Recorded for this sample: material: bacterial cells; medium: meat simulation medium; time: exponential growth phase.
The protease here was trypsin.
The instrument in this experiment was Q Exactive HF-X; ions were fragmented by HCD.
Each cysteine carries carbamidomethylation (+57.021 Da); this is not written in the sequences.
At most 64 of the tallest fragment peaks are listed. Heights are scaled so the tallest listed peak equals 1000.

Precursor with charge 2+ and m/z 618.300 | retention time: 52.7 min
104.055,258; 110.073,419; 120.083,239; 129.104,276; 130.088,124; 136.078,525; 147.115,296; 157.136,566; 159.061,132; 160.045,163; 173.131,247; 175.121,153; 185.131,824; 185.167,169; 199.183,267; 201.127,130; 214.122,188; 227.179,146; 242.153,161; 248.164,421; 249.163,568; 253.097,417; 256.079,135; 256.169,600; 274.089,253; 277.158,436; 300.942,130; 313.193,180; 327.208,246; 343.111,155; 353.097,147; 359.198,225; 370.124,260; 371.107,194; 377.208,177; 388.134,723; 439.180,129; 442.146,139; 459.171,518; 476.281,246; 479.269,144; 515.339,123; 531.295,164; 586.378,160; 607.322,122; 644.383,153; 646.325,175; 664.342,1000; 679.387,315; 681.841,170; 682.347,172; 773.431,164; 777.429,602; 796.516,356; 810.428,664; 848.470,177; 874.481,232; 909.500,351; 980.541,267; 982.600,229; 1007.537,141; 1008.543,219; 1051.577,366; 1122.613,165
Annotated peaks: 664.342 -> y(6), 388.134 -> b(3), 777.429 -> y(7), 459.171 -> b(4), 248.164 -> y(2), 147.115 -> y(1), 129.104 -> y(1)-H2O, 370.124 -> b(3)-H2O, 104.055 -> Imm-M, 274.089 -> b(2), 476.281 -> y(4), 359.198 -> y(3)-H2O, 371.107 -> b(3)-NH3, 377.208 -> y(3), 848.470 -> y(8), 160.045 -> b(1), 242.153 -> int ALG, 442.146 -> b(4)-NH3, 256.079 -> b(2)-H2O, 130.088 -> y(1)-NH3, 607.322 -> y(5)
Call: (fo)-MNNALGMVETK
Posterior probability: 85%
Also possible: nothing close
PTMs: formylation on the N-terminus; Formula: C50H86N14O18S2; Calculated mass: 1234.5686 Da; Bond coverage: 10 of 10; Source protein: BMC domain-containing protein (eutM, A0A1D2LKC2); Taxon: Brochothrix thermosphacta